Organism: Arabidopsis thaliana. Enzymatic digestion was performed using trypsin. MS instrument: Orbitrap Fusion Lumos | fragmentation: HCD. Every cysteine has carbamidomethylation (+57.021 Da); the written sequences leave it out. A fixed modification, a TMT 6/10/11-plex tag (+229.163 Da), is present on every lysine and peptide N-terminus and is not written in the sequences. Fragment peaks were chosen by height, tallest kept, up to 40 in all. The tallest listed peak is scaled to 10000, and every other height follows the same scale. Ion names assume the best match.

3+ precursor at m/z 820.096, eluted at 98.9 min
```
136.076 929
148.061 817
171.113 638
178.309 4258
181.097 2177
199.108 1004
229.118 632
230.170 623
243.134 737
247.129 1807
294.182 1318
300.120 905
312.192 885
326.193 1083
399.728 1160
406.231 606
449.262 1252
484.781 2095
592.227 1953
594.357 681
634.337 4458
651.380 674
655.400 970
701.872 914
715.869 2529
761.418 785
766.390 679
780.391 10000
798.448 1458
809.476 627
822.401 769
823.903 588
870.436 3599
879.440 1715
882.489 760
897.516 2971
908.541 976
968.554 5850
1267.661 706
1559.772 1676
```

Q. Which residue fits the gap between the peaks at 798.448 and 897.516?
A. The spacing comes out at 99.068. That corresponds to valine (V), residue mass 99.068.

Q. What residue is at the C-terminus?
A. The residue is glutamate (E).

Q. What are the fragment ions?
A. 148.061 = y1 | 247.129 = y2 | 594.357 = b3 | 651.380 = b4 | 326.193 = b4^2 | 798.448 = b5 | 399.728 = b5^2 | 897.516 = b6 | 449.262 = b6^2 | 968.554 = b7 | 484.781 = b7^2 | 1267.661 = b10 | 634.337 = b10^2 | 715.869 = b11^2 | 1559.772 = b12 | 780.391 = b12^2 | 879.440 = b14^2 | 229.118 = y2-H2O | 870.436 = b14-H2O^2 | 171.113 = VA internal | 181.097 = PT-H2O internal | 199.108 = PT internal | 243.134 = IE internal | 294.182 = PTL-H2O internal | 300.120 = PSD internal | 312.192 = PTL internal | 592.227 = PSDYE internal | 136.076 = Imm-Y | 230.170 = tag ion

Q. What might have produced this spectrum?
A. NLHGFVAPSDYEPTLIEVVE, confident, 99%

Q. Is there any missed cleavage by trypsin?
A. No missed cleavages.

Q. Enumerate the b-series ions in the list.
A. b3, b4, b5, b6, b7, b10, b11, b12 and b14.

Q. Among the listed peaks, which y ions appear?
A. y1 and y2.

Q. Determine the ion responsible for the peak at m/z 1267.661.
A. m/z 1267.661 corresponds to b10, i.e. the first 10 residues (NLHGFVAPSD), charge 1+.